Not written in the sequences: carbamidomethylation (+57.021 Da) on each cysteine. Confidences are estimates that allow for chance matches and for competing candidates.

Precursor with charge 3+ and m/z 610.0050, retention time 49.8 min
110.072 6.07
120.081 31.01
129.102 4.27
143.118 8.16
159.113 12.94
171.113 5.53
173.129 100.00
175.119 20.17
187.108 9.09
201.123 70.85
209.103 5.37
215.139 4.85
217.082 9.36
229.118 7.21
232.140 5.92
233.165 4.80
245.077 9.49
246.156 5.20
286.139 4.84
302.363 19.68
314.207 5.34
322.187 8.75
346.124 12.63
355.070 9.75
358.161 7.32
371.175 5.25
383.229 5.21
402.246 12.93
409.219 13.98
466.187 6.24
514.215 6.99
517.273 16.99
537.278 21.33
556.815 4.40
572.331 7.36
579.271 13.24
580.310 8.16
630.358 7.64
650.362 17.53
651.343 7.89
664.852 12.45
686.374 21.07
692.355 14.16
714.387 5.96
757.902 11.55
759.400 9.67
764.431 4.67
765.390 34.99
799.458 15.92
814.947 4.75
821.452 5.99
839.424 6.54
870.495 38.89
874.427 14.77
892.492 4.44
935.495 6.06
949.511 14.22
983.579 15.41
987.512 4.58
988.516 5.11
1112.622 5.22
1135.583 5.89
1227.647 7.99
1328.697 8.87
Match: SLISVTDEIAINHLFR (0.99)
Modifications: none; Formula: C82H134N22O25; Monoisotopic mass: 1826.9890 Da; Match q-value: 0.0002; Measured neutral mass: 1826.993 Da; Stretches of unproven order: S1-L2, H13-L14
Marked peaks:
173.129: a2+
201.123: b2+
870.495: y7+
120.081: F immonium
686.374: y5+
175.119: y1+
799.458: y6+
983.579: y8+
159.113: SV-CO internal
346.124: TDE internal
664.852: y11++
757.902: y13++
245.077: DE internal
217.082: TD internal
187.108: SV internal
1328.697: y11+
322.187: y2+
1227.647: y10+
572.331: y4+
358.161: DEI internal
110.072: H immonium
714.387: y12++
314.207: b3+
1112.622: y9+
383.229: b4-H2O+
556.815: y9++

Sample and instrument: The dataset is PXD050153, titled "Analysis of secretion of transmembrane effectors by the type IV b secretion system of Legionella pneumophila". In terms of species, the sample is from Legionella pneumophila. Protease for the digest: trypsin. For these measurements the instrument was Q Exactive and fragmentation was done by HCD.